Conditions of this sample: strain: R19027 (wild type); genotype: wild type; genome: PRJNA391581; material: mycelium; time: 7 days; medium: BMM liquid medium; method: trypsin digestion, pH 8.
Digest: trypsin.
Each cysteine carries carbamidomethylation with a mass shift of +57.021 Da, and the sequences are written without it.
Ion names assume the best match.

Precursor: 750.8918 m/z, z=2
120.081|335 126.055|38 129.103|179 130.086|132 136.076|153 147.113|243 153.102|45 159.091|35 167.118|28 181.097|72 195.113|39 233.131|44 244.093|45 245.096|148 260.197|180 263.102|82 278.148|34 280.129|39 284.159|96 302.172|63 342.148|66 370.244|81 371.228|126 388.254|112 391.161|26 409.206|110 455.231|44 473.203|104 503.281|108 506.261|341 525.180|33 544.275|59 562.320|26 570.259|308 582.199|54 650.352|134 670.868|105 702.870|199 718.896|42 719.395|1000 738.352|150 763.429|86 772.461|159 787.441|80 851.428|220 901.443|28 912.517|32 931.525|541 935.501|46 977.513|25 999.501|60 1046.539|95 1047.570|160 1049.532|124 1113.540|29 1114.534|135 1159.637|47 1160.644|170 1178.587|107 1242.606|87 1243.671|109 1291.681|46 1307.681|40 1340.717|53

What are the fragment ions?
y1 147.113 | y2 260.197 | y3 388.254 | y4 503.281 | y5 650.352 | y6 763.429 | y8 931.525 | y9 1046.539 | y10 1159.637 | b2 195.113 | b3 342.148 | b4 455.231 | b5 570.259 | b7 738.352 | b8 851.428 | b10 1113.540 | y1-H2O 129.103 | y1-NH3 130.086 | y3-H2O 370.244 | y3-NH3 371.228 | b3-CH4SO 278.148 | b5-CH4SO 506.261 | b10-CH4SO 1049.532 | a2 167.118 | precursor-CH4SO++ 718.896 | int. FDQ 391.161 | int. PALFD 544.275 | imm F 120.081

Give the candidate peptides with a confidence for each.
PPM[Oxidation]IDPALFDQLK - 0.99

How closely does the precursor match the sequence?
The mass error is -0.2 ppm, as the calculated m/z is 750.8920.

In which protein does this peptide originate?
Translin (SMACR_06546, A0A8S8ZUJ5), residues 3 to 15.

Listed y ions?
y1, y2, y3, y4, y5, y6, y8, y9 and y10.

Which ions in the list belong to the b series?
b2, b3, b4, b5, b7, b8 and b10.